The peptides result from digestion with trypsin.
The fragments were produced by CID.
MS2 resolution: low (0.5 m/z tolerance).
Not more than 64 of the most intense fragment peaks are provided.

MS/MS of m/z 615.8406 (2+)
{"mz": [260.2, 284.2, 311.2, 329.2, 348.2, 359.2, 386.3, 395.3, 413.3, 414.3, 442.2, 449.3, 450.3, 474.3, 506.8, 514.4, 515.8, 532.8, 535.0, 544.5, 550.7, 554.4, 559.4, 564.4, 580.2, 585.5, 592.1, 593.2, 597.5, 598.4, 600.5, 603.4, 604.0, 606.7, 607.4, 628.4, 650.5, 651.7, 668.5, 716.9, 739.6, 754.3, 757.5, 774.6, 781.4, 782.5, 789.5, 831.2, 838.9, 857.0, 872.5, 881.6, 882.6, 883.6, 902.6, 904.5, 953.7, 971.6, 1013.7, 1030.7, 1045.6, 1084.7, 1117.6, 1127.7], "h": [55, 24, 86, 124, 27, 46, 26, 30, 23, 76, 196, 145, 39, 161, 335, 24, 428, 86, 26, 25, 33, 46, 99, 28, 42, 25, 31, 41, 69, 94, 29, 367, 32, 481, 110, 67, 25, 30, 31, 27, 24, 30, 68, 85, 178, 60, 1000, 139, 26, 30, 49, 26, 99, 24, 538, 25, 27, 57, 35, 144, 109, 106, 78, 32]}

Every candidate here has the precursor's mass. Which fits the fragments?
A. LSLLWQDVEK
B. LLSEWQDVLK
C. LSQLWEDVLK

Option C, LSQLWEDVLK.

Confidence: 0.99
Fragment assignments:
260.2: y2
359.2: y3
474.3: y4
603.4: y5
789.5: y6
395.3: y6^2+
902.6: y7
1030.7: y8
515.8: y8^2+
1117.6: y9
559.4: y9^2+
329.2: b3
442.2: b4
628.4: b5
757.5: b6
872.5: b7
971.6: b8
1084.7: b9
506.8: y8-18^2+
311.2: b3-18
414.3: a4
606.7: precursor-18^2+